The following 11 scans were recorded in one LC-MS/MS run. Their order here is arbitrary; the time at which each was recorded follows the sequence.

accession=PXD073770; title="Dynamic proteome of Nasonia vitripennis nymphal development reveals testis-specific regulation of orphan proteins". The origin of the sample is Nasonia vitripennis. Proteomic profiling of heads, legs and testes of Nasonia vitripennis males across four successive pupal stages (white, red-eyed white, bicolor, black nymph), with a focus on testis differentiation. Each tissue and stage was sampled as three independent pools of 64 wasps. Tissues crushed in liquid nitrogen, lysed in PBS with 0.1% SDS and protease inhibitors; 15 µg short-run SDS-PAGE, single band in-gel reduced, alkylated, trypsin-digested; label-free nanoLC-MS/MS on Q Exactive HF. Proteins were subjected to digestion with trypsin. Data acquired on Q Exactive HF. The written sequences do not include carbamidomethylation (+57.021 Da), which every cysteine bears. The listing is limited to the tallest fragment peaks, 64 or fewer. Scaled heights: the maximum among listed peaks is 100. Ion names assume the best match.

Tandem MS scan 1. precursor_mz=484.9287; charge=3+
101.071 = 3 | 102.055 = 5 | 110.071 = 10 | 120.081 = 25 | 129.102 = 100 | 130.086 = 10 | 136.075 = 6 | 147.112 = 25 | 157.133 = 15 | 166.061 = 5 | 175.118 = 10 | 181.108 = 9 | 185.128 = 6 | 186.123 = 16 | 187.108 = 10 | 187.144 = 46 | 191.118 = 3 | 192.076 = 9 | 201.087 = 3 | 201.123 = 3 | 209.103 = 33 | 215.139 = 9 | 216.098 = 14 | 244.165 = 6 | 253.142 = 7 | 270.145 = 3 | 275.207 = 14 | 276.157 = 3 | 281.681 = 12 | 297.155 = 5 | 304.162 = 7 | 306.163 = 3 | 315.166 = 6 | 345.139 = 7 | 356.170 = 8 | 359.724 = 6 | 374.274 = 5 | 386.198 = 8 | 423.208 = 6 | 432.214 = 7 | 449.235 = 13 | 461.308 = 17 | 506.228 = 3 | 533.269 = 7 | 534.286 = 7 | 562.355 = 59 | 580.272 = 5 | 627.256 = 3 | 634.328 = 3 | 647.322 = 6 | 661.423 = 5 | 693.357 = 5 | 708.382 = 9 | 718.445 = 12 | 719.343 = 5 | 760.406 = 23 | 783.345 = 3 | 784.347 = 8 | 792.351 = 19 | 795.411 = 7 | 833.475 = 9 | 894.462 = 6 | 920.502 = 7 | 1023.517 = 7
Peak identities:
Imm-E	102.055
Imm-F	120.081
y1-H2O	129.102
y1-NH3	130.086
y1	147.112
b2	186.123
y2	275.207
y5++	281.681
b3-H2O	297.155
b3	315.166
y7++	359.724
y3	374.274
b4	386.198
y4	461.308
b5	533.269
y10++	534.286
y5	562.355
y12++	634.328
y6	661.423
y7	718.445
b8	792.351
y8	833.475
y9	920.502
Likeliest peptide: GKEAFSDGVTSVKK
How sure: secure, 99%
Elution time: 19.6 minutes

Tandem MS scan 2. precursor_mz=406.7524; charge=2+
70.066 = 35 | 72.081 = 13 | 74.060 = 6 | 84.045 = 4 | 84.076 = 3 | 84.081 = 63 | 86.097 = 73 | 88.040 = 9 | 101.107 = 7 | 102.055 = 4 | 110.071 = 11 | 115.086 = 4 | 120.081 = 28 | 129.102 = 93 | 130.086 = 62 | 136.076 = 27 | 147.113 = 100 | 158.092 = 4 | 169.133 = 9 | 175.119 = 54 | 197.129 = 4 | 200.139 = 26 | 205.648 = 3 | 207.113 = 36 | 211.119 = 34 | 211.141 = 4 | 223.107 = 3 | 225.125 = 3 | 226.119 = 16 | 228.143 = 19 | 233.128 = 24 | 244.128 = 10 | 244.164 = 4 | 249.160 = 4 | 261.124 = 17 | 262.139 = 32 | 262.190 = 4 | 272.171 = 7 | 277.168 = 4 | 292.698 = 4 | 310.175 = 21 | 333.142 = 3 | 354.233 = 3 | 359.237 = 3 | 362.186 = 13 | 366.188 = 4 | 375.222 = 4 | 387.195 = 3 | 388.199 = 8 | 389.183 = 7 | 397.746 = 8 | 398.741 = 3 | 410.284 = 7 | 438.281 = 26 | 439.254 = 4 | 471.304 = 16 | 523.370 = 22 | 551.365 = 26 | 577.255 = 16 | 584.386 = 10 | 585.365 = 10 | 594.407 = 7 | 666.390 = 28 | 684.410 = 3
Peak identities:
Imm-P	70.066
Imm-K-NH3	84.081
Imm-L/I	86.097
Imm-D	88.040
Imm-K	101.107
y1-H2O	129.102
y1-NH3	130.086
y1	147.113
b2-NH3	211.119
b2	228.143
y2-H2O	244.128
y2	262.139
y3	375.222
parent-H2O++	397.746
a4	410.284
b4	438.281
int(PLLD)	439.254
a5	523.370
b5	551.365
y5	585.365
b6	666.390
Likeliest peptide: ARPLLDK
How sure: probable, 95%
Elution time: 16.0 minutes

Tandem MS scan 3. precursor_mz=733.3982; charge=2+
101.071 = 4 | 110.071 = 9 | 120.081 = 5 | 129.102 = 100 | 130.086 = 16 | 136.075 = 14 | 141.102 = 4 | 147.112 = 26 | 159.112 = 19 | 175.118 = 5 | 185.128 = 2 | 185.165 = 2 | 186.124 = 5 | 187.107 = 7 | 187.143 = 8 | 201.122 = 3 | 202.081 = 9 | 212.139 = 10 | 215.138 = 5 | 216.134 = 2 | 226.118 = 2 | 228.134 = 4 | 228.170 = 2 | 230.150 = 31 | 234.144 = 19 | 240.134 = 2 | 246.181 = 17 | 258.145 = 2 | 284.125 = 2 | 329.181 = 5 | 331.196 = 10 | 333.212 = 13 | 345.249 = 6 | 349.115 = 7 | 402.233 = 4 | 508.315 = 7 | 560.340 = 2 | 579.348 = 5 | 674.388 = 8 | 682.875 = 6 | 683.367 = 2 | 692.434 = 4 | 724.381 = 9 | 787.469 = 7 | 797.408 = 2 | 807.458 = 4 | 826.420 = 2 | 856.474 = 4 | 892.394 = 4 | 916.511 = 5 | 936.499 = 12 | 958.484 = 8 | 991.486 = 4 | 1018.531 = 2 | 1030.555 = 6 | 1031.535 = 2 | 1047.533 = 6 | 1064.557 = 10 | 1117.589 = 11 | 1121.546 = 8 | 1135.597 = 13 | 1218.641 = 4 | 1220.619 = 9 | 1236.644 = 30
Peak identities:
Imm-Q	101.071
y1-H2O	129.102
y1-NH3	130.086
Imm-Y	136.075
y1	147.112
int(LA)	185.128
b2-H2O	212.139
y2-H2O	228.170
b2	230.150
y2	246.181
b3	331.196
y3	345.249
b4	402.233
y4	508.315
y5	579.348
y12++	682.875
y6	692.434
y7	807.458
y8	936.499
b9	958.484
y9-NH3	1047.533
y9	1064.557
y10-H2O	1117.589
b10	1121.546
y10	1135.597
y11-H2O	1218.641
b11	1220.619
y11	1236.644
Likeliest peptide: TKTAQEDLAYVVK
How sure: secure, 99%
Probable second peptide in the scan: SGGM(+15.99)SNELNNIVSK, 2+, precursor 733.35. Ions: b3 202.081, y2 234.144, y3 333.212, b4 349.115, y5 560.340, y7 787.469, y8 916.511, y9 1030.555
Elution time: 39.8 minutes

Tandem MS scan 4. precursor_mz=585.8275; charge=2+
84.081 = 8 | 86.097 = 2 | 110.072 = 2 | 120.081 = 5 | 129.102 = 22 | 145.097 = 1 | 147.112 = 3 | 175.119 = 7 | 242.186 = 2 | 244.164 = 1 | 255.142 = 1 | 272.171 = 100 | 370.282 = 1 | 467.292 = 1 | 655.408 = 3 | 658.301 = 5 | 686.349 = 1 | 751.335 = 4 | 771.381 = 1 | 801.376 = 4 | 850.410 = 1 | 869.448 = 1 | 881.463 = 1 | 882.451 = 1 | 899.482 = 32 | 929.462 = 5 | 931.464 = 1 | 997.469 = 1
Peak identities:
Imm-K-NH3	84.081
Imm-L/I	86.097
y1	175.119
b2	242.186
y2-NH3	255.142
y2	272.171
b3	370.282
b4-H2O	467.292
b6	655.408
y6	686.349
y7	801.376
b8-H2O	881.463
b8-NH3	882.451
b8	899.482
y8	929.462
Likeliest peptide: KIKDAVEDPR
How sure: secure, 99%
Elution time: 13.4 minutes

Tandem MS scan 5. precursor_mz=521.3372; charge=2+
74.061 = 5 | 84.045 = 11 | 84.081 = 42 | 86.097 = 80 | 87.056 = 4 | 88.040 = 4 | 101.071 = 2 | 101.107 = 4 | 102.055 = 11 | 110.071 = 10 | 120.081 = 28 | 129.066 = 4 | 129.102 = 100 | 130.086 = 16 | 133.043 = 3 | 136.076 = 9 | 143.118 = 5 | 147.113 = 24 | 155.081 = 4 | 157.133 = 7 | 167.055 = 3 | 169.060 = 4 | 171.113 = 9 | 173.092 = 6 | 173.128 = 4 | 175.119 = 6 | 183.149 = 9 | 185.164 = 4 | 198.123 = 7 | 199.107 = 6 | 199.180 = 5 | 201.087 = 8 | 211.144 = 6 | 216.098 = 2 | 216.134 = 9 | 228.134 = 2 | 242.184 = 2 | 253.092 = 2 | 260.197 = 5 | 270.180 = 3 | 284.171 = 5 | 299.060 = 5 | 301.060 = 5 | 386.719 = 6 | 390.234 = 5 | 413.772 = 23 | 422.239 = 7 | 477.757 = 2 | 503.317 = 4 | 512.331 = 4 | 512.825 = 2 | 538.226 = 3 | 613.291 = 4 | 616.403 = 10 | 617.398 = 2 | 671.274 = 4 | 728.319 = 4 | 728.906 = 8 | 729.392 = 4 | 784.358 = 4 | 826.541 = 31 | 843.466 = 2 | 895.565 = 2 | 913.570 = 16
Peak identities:
Imm-K-NH3	84.081
Imm-L/I	86.097
a1	101.107
y1-H2O	129.102
y1-NH3	130.086
y1	147.113
b2-H2O	198.123
b2-NH3	199.107
b2	216.134
b5++	270.180
y4	390.234
y8++	413.772
y5	503.317
parent-H2O++	512.331
parent-NH3++	512.825
y6	616.403
y8	826.541
b9	895.565
y9	913.570
Likeliest peptide: KSPLLLGSVK
How sure: secure, 99%
Elution time: 37.1 minutes

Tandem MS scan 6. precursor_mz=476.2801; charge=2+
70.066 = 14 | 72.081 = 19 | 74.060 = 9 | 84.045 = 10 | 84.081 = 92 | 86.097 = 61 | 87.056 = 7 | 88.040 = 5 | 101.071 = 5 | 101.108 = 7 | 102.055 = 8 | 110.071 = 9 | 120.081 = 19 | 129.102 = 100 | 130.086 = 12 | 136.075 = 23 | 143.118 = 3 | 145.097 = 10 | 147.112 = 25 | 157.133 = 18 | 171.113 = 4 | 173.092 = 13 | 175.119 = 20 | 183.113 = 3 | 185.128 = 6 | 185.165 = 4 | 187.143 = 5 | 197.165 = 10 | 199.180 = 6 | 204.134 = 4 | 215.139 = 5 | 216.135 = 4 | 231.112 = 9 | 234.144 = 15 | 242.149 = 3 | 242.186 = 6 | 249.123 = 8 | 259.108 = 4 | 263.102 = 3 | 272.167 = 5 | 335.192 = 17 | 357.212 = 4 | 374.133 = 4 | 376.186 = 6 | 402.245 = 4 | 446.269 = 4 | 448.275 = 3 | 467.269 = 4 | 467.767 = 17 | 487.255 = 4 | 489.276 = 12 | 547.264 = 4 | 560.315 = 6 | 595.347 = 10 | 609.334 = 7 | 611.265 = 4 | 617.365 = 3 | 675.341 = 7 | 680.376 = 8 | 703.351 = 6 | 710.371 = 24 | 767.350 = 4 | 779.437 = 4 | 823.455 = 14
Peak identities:
Imm-T	74.060
Imm-K-NH3	84.081
Imm-L/I	86.097
Imm-D	88.040
a1	101.108
Imm-F	120.081
y1-H2O	129.102
y1-NH3	130.086
y1	147.112
y2-H2O	216.135
y2	234.144
b2	242.186
y3	335.192
b3	357.212
int(LDF)	376.186
y4	448.275
parent-H2O++	467.269
parent-NH3++	467.767
b4-NH3	487.255
y5	595.347
b5	617.365
y6	710.371
y7	823.455
Likeliest peptide: KLDFITSK
How sure: secure, 99%
Elution time: 34.3 minutes

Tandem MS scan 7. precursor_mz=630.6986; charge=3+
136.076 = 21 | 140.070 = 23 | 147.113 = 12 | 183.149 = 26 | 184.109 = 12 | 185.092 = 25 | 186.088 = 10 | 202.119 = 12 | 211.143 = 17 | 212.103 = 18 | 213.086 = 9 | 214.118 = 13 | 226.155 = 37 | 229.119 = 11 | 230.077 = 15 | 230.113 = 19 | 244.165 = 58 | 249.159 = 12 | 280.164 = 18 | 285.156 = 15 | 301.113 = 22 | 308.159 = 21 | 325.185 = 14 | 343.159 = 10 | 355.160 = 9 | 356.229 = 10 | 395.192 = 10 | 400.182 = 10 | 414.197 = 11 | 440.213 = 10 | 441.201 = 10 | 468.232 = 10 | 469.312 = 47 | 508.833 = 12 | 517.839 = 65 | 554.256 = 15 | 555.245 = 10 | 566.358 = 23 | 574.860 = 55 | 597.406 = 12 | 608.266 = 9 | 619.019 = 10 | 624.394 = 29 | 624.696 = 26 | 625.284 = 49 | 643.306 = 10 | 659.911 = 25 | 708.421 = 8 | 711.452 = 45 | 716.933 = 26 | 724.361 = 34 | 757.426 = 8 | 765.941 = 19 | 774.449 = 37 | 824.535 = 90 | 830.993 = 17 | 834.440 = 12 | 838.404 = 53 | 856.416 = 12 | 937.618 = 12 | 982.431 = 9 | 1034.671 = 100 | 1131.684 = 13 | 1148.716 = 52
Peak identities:
y1	147.113
int(PI-CO)	183.149
int(NA)	186.088
a2	202.119
int(PI)	211.143
b2-H2O	212.103
b2-NH3	213.086
int(VN)	214.118
y2-H2O	226.155
int(LD)	229.119
int(DN)	230.077
b2	230.113
y2	244.165
int(NAV)	285.156
int(DNA)	301.113
b3-H2O	325.185
int(LDN)	343.159
y6++	356.229
int(DNAV)	400.182
int(LDNA)	414.197
b4-H2O	440.213
b4-NH3	441.201
y4	469.312
y9++	517.839
b5-H2O	554.256
b5-NH3	555.245
y10++	574.860
y5	597.406
y11++	624.394
parent-H2O+++	624.696
b6	643.306
y12++	659.911
y13-NH3++	708.421
y6	711.452
y13++	716.933
b7-H2O	724.361
y14-NH3++	765.941
y14++	774.449
y7	824.535
y15++	830.993
b8-H2O	838.404
b8	856.416
y8	937.618
y9	1034.671
y10-NH3	1131.684
y10	1148.716
Likeliest peptide: QTLDNAVNPILNKPKPK
How sure: secure, 99%
Elution time: 36.2 minutes

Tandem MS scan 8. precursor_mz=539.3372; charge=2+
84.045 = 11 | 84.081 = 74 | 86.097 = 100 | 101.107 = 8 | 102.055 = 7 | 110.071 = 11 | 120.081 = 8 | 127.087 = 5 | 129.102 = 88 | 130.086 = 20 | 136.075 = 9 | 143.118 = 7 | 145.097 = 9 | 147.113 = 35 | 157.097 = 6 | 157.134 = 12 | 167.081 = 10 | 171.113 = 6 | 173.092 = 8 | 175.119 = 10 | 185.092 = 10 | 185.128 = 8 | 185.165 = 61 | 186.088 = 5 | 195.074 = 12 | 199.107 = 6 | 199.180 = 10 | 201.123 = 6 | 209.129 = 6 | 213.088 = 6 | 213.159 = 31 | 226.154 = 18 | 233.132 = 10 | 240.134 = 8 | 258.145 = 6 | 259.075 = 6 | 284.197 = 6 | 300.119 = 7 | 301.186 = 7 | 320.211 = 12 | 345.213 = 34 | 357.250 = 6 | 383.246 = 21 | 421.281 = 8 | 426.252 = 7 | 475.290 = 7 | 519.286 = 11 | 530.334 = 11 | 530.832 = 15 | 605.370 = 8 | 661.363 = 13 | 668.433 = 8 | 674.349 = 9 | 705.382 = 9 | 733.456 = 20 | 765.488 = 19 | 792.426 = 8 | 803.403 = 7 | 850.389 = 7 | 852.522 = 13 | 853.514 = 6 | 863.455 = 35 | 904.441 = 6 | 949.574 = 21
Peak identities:
Imm-K-NH3	84.081
Imm-L/I	86.097
a1	101.107
y1-H2O	129.102
y1-NH3	130.086
y1	147.113
b2-NH3	209.129
b2	226.154
y3	345.213
y7++	383.246
int(PPLL)	421.281
y9++	475.290
parent-H2O++	530.334
y6	668.433
b7	733.456
y7	765.488
y8	852.522
y9	949.574
Likeliest peptide: KPSPPLLPTK
How sure: secure, 99%
Elution time: 29.0 minutes

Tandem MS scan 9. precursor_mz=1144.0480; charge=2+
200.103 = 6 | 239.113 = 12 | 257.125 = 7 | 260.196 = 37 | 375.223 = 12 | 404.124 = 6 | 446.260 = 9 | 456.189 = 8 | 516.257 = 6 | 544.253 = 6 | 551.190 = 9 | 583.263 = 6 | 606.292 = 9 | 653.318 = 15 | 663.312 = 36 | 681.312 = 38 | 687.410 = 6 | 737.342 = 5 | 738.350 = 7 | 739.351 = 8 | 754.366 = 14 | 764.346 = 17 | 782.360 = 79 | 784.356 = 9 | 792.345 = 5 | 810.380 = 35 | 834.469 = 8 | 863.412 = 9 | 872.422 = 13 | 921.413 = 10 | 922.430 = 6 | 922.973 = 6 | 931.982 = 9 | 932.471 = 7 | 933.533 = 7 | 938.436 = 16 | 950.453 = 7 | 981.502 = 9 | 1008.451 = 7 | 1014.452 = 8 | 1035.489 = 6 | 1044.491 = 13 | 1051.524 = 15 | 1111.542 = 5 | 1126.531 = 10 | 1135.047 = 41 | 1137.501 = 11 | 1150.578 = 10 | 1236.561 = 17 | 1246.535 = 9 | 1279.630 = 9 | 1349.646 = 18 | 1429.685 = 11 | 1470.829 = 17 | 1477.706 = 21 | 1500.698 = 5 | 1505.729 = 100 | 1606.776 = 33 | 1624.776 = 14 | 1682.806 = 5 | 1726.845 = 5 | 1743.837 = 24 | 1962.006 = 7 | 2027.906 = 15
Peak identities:
b2	200.103
b3-H2O	239.113
b3	257.125
y2	260.196
y3	375.223
int(GCAD)	404.124
y4	446.260
a6	516.257
b6	544.253
y5	606.292
a7	653.318
y6	663.312
b7	681.312
b14++	739.351
a8	754.366
b8-H2O	764.346
b8	782.360
y7	810.380
y15-H2O++	863.412
y15++	872.422
b17++	921.413
y8	938.436
y17++	950.453
b10	1008.451
b19++	1014.452
y19-H2O++	1035.489
y19++	1044.491
y9	1051.524
parent-H2O++	1135.047
b11	1137.501
y10	1150.578
b12	1236.561
y11	1279.630
b13	1349.646
b14	1477.706
y13	1505.729
y14	1606.776
b15	1624.776
y15	1743.837
b19	2027.906
Likeliest peptide: AQGMGVHTPEEVLQFGCADLK
How sure: secure, 99%
Elution time: 70.8 minutes

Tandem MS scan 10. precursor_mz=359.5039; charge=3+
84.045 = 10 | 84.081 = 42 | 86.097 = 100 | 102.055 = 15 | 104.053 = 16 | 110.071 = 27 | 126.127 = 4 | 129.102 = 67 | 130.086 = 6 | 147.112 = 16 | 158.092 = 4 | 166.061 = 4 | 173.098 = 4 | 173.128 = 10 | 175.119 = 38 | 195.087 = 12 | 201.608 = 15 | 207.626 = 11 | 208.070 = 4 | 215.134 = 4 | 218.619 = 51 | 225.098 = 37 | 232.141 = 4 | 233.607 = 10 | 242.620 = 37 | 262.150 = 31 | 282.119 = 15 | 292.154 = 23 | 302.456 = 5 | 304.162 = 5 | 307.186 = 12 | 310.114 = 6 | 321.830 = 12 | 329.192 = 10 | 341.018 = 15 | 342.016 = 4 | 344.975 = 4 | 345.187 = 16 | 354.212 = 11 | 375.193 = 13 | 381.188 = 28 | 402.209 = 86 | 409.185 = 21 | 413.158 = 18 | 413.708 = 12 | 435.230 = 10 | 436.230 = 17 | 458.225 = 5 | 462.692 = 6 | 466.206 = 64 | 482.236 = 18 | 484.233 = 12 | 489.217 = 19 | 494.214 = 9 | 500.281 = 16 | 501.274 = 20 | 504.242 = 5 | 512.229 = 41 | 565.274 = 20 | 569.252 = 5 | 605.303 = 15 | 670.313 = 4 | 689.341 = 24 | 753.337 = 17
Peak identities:
Imm-M	104.053
Imm-H	110.071
y1-NH3	158.092
y1	175.119
y4-CH4SO++	201.608
y4++	233.607
y2	262.150
int(SHG)	282.119
y3-CH4SO	345.187
b4	381.188
y4-CH4SO	402.209
y3	409.185
int(SHGM)	413.158
y4	466.206
a5	484.233
y9++	489.217
b5-H2O	494.214
y5-CH4SO	501.274
b5	512.229
y5	565.274
y7-CH4SO	689.341
y7	753.337
Likeliest peptide: VSHGMVGM(+15.99)SR
How sure: secure, 99%
Elution time: 10.7 minutes

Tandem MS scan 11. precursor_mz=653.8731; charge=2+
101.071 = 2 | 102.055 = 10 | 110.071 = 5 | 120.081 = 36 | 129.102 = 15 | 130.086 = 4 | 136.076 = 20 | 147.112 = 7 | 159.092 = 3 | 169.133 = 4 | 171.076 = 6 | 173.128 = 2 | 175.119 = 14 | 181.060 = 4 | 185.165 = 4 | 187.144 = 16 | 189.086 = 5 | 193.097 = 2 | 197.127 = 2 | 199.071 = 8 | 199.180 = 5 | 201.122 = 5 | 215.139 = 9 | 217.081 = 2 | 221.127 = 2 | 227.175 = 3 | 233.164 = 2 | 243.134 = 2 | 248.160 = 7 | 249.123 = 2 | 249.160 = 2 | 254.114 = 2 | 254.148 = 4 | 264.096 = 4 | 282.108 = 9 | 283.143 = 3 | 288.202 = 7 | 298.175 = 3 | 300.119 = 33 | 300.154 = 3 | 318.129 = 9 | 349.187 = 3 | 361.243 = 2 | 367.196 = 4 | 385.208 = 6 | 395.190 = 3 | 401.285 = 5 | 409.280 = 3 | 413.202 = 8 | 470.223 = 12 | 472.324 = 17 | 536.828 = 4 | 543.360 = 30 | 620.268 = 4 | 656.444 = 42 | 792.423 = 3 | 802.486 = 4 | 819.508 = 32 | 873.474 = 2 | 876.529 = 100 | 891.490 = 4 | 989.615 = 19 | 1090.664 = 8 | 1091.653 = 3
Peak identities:
a1	102.055
Imm-Y	136.076
y1	175.119
int(TL-CO)	187.144
a2	189.086
int(TL-H2O)	197.127
b2-H2O	199.071
int(LL-CO)	199.180
int(TL)	215.139
b2	217.081
int(LL)	227.175
y2	288.202
b3-H2O	300.119
b3	318.129
y3	401.285
b4-H2O	413.202
b5-H2O	470.223
y4	472.324
y10-H2O++	536.828
y5	543.360
y6	656.444
y7-NH3	802.486
y7	819.508
y8	876.529
y9	989.615
y10	1090.664
Likeliest peptide: ESTLGYLAALLR
How sure: secure, 99%
Elution time: 86.7 minutes